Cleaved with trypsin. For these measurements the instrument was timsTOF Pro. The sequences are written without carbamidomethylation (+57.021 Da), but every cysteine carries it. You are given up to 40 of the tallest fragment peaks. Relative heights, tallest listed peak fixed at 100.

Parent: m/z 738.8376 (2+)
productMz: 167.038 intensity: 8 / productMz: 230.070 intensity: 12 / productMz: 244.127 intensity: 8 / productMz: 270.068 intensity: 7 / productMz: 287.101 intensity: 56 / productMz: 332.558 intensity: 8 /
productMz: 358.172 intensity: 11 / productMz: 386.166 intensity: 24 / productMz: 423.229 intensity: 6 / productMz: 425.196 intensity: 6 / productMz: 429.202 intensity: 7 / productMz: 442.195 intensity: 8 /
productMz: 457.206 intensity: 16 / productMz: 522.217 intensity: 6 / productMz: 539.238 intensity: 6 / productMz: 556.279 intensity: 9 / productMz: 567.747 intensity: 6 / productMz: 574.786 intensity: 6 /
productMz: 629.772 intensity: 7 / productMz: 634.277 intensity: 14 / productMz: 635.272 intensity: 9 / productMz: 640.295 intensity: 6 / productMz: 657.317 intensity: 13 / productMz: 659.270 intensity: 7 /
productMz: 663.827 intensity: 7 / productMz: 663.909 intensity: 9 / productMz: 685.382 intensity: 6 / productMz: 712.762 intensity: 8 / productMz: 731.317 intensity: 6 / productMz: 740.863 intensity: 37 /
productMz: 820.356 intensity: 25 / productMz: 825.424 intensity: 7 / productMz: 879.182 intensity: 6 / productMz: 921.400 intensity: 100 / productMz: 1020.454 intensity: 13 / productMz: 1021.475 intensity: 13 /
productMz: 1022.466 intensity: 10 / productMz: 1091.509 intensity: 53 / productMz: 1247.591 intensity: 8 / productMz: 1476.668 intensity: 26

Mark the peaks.
y5 634.277, y6 820.356, y7 921.400, y8 1020.454, y9 1091.509, y11 1247.591, b3 287.101, b4 386.166, b5 457.206, b6 556.279, b7 657.317, b3-NH3 270.068, b6-NH3 539.238, b7-NH3 640.295, a4 358.172, p 1476.668

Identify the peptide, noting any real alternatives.
NDGVAVTWNCNAR (prob. 99%)